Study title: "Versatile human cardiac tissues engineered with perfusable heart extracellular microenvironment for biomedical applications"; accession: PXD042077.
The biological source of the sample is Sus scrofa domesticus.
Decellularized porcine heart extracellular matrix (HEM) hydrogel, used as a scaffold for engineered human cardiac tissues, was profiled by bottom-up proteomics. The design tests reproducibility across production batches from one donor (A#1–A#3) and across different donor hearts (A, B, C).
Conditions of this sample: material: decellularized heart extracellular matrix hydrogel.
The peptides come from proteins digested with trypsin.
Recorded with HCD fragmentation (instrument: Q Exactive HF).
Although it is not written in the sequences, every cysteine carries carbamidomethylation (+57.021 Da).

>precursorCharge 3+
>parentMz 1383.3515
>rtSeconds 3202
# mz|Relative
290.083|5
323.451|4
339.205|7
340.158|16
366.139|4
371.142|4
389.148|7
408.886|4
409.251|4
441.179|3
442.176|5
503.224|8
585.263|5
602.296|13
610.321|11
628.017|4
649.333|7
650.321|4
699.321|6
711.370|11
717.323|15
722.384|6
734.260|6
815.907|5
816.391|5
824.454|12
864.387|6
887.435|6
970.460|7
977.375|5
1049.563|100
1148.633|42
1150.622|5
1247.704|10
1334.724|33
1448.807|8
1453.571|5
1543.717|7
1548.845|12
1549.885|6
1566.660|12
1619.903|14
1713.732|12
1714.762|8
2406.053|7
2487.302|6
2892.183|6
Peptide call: ECVAQGCCIDLFLFPNQYVDVATLSVVPQLTGGSVYK
Estimated confidence: 90%
Mods: only the fixed ones
Molecular formula: C185H287N45O57S3
Mass error: +5.4 ppm
Intensity explained: 69%
Backbone bonds with an ion: 15 of 36
Observed mass: 4147.033 Da
Order not fixed by the main ion series: E1-C2, A4-F12, P15-V21, T23-L24, P28-Q29, G32-S34, V35-K37
What each peak is: b2 at 290.083; PQL internal at 339.205; b3-H2O at 371.142; b3 at 389.148; y3 at 409.251; b4-H2O at 442.176; PNQY internal at 503.224; PNQYV internal at 602.296; y6 at 610.321; y7 at 711.370; PNQYVD internal at 717.323; y8 at 824.454; y10 at 1049.563; y11 at 1148.633; y12 at 1247.704; y13 at 1334.724; b12 at 1453.571; y15 at 1548.845; b13 at 1566.660; y16 at 1619.903; b14 at 1713.732